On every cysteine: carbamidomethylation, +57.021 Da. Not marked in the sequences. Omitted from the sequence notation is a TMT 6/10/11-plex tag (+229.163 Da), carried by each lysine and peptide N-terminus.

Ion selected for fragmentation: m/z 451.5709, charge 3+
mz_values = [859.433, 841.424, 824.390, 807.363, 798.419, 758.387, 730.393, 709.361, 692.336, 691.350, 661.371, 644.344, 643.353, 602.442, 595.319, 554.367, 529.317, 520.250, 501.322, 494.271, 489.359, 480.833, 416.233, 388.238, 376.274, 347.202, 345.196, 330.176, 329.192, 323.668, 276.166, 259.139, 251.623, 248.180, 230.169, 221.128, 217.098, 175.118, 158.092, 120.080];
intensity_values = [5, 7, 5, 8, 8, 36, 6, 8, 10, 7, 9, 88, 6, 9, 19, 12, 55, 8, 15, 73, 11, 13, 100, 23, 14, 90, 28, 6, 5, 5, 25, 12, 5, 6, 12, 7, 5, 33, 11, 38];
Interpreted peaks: 175.118 y1 +R, 276.166 y2 +T, 347.202 y3 +A, 494.271 y4 +F, 595.319 y5 +T, 709.361 y6 +N, 824.390 y7 +D, 345.196 b1 +D, 416.233 b2 +A, 529.317 b3 +L, 644.344 b4 +D, 758.387 b5 +N, 859.433 b6 +T, 158.092 y1-NH3, 259.139 y2-NH3, 329.192 y3-H2O, 330.176 y3-NH3, 691.350 y6-H2O, 692.336 y6-NH3, 807.363 y7-NH3, 841.424 b6-H2O, 388.238 a2, 501.322 a3, 730.393 a5, 120.080 immonium F, 230.169 cleaved tag
Best candidate: DALDNTFATR
Est. probability: 0.99
Alternative assignments: none in contention
Mods: only the fixed ones
Monoisotopic mass: 1351.6935 Da
Mass error: -1.9 ppm
Explained intensity: 86%
Cleavages seen: 9 of 9
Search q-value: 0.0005
Protein match: 40S ribosomal protein S4 (CTHT_0012920, G0S1A6)
Protein positions: 212-221

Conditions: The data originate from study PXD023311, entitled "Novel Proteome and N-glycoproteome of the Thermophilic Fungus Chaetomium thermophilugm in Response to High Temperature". Species: Thermochaetoides thermophila. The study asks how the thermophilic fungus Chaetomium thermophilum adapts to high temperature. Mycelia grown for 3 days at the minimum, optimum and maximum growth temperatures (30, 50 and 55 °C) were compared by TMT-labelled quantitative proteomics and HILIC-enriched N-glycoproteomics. Sample conditions: strain: CGMCC 3.17990; material: mycelium; medium: CCM medium; time: 3 days growth; temperature: 30, 50 and 55 °C mixed in one TMT set; fraction: 11. The sample was digested using trypsin. Instrument used: Q Exactive Plus. Fragmentation used: HCD.